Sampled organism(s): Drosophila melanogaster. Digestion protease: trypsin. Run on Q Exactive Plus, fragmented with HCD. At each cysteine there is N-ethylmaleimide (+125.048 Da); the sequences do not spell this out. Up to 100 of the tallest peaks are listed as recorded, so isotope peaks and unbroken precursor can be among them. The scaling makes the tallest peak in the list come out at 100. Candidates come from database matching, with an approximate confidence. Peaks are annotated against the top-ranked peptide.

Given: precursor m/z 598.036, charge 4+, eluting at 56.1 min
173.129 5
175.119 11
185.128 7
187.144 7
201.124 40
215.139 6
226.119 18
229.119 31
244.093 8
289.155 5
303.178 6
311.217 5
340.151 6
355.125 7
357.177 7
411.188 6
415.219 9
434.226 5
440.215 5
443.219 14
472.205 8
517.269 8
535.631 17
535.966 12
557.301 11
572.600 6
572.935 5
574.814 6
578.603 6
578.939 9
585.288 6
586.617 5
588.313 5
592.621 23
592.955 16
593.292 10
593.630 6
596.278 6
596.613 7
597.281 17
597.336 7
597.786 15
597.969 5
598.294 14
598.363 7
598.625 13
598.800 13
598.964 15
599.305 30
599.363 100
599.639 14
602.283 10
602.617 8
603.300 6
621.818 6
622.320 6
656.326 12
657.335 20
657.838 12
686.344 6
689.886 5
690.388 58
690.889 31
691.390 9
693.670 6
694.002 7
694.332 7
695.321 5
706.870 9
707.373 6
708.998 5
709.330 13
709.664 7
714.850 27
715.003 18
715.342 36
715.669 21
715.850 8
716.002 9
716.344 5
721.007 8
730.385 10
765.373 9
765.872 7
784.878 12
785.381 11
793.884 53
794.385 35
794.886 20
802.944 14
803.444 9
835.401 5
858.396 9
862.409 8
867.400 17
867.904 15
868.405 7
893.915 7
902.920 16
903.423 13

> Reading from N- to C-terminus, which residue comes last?
Arginine (R)

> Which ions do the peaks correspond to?
y1 at 175.119, int(LA) at 185.128, a2 at 201.124, b2 at 229.119, int(QD) at 244.093, b3-NH3 at 340.151, b3 at 357.177, y3 at 443.219, b4 at 472.205, y9^2 at 557.301, y15^3 at 578.603, y15^3+i at 578.939, b5 at 585.288, y16^3 at 602.283, y16^3+i at 602.617, y10^2 at 621.818, y10^2+i at 622.320, b6 at 656.326, y11^2 at 657.335, y11^2+i at 657.838, y5 at 686.344, b19^3 at 695.321, y12^2 at 714.850, y19^3 at 721.007, y13^2 at 765.373, y13^2+i at 765.872, y14-H2O^2 at 784.878, y14-H2O^2+i at 785.381, y14^2 at 793.884, y14^2+i at 794.385, y14^2+2i at 794.886, y15-CH4SO^2 at 835.401, y15-H2O^2 at 858.396, y15^2 at 867.400, y15^2+i at 867.904, y15^2+2i at 868.405, y16-H2O^2 at 893.915, y16^2 at 902.920, y16^2+i at 903.423

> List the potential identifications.
VEQDLAM(ox)GTDAEGEKIKDHMR - 99%